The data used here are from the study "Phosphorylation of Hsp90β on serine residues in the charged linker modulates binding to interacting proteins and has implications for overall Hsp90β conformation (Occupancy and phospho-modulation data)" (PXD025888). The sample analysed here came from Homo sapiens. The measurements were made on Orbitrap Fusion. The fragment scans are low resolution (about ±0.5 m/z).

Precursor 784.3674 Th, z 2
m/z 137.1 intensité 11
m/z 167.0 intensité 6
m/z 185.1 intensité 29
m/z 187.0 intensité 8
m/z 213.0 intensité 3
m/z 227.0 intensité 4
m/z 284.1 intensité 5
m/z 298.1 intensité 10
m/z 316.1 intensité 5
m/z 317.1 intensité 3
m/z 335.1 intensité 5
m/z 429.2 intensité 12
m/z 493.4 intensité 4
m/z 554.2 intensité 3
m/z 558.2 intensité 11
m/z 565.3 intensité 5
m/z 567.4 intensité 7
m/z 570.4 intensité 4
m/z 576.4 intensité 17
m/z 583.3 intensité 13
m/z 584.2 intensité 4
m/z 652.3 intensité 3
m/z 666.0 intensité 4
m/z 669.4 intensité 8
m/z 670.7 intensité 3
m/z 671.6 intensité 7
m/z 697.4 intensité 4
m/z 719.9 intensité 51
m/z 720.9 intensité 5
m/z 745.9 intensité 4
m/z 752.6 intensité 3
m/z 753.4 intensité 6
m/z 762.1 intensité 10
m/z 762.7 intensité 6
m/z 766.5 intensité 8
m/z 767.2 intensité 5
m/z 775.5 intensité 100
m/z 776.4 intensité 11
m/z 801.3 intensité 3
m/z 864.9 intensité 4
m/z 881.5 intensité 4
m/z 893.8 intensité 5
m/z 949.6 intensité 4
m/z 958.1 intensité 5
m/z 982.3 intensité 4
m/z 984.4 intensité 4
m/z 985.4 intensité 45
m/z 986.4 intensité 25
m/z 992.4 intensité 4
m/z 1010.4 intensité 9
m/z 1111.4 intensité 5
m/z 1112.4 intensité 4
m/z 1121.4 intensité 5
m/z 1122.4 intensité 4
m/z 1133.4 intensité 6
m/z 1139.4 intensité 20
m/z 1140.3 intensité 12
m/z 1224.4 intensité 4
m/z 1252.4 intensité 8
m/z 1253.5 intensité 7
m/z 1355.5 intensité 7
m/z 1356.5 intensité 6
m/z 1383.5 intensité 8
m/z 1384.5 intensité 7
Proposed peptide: ETGER[Label:13C(6)15N(4)]PSNEEIMR[Label:13C(6)15N(4)]
Certainty: 99%
Calculated monoisotopic mass: 1566.7211 Da
Precursor error: -0.5 ppm
Source protein: Mitochondrial proton/calcium exchanger protein (LETM1, O95202)
Assigned peaks: 185.1 = y1 | 316.1 = y2 | 429.2 = y3 | 558.2 = y4 | 801.3 = y6 | 985.4 = y8 | 493.4 = y8++ | 576.4 = y9++ | 719.9 = y12++ | 583.3 = b5 | 767.2 = b7 | 881.5 = b8 | 1010.4 = b9 | 1139.4 = b10 | 1252.4 = b11 | 1383.5 = b12 | 167.0 = y1-H2O | 298.1 = y2-H2O | 1133.4 = y9-H2O | 213.0 = b2-H2O | 565.3 = b5-H2O | 992.4 = b9-H2O | 1121.4 = b10-H2O | 652.3 = a6 | 982.3 = a9 | 775.5 = parent-H2O++ | 584.2 = b5 iso1 | 986.4 = y8 iso1 | 1140.3 = b10 iso1 | 1253.5 = b11 iso1 | 1384.5 = b12 iso1